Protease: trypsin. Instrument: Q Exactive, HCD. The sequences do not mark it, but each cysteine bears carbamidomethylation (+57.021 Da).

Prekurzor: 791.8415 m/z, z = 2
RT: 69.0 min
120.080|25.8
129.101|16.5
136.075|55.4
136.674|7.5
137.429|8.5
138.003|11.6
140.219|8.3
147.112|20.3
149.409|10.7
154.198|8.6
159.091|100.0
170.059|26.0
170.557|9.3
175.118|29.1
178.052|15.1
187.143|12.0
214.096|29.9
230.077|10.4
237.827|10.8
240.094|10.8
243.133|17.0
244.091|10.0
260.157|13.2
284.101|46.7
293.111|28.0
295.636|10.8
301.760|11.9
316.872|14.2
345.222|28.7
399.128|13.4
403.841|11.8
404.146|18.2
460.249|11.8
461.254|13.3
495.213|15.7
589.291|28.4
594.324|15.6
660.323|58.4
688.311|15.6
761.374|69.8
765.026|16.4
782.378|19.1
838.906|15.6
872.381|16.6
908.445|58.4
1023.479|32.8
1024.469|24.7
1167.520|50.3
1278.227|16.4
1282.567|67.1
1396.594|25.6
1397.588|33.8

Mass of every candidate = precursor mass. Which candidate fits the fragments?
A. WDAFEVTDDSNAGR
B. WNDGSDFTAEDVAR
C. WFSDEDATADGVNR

B

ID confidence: confident
Fragment assignments: 120.080 -> imm F | 159.091 -> imm W | 175.118 -> y1+ | 230.077 -> internal ND | 284.101 -> b2-NH3+ | 345.222 -> y3+ | 399.128 -> b3-NH3+ | 460.249 -> y4+ | 589.291 -> y5+ | 660.323 -> y6+ | 761.374 -> y7+ | 908.445 -> y8+ | 1167.520 -> y11+ | 1396.594 -> y13+ | 1397.588 -> y13+ isotope